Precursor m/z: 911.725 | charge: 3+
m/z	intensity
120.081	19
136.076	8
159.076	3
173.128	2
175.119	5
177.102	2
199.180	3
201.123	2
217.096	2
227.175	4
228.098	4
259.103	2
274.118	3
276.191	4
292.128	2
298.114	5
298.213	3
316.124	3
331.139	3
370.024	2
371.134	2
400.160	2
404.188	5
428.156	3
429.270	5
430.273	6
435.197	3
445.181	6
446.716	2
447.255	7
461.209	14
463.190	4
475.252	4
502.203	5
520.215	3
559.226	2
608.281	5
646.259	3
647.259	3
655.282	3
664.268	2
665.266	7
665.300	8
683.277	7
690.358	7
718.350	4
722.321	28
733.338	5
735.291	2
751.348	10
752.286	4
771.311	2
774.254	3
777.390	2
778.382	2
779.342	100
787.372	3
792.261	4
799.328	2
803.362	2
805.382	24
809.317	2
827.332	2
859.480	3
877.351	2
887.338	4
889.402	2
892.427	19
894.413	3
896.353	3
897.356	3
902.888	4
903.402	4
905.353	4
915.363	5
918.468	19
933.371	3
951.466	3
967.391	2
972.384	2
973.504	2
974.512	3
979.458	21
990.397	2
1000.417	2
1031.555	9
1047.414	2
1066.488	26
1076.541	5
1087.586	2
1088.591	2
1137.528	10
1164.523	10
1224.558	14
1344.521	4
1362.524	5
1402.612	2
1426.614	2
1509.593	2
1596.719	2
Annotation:
175.119: y1
404.188: y4
461.209: y5
608.281: y6
665.300: y7
722.321: y8
779.342: y9
892.427: y10
446.716: y10++
979.458: y11
1066.488: y12
1137.528: y13
1224.558: y14
316.124: b5
463.190: b6
520.215: b7
683.277: b8
933.371: b10
990.397: b11
1047.414: b12
1362.524: b17
1509.593: b18
298.114: b5-H2O
445.181: b6-H2O
502.203: b7-H2O
665.266: b8-H2O
915.363: b10-H2O
972.384: b11-H2O
1344.521: b17-H2O
435.197: a6
655.282: a8
159.076: int(SA)
173.128: int(SL-CO)
201.123: int(SL)
259.103: int(GGGS)
274.118: int(GSF-H2O)
292.128: int(GSF)
120.081: imm. F
136.076: imm. Y
Hits:
1) GGGGSFGYSYGGGSGGGFSASSLGGGFGGGS[Formyl]R [good]
Chemical formula: C116H161N35O43; Share of listed intensity explained: 60%; Cleavages seen: 20 of 31; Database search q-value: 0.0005; From protein: Keratin, type I cytoskeletal 9 (KRT9, P35527); Residues: 64-95; Measured neutral mass: 2732.153 Da

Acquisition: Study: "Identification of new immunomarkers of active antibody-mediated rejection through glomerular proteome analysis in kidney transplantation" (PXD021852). The sample is from Homo sapiens. Sample conditions: material: laser-microdissected glomeruli from FFPE kidney allograft biopsy. Cleavage enzyme: trypsin. Recorded on Orbitrap Fusion Lumos.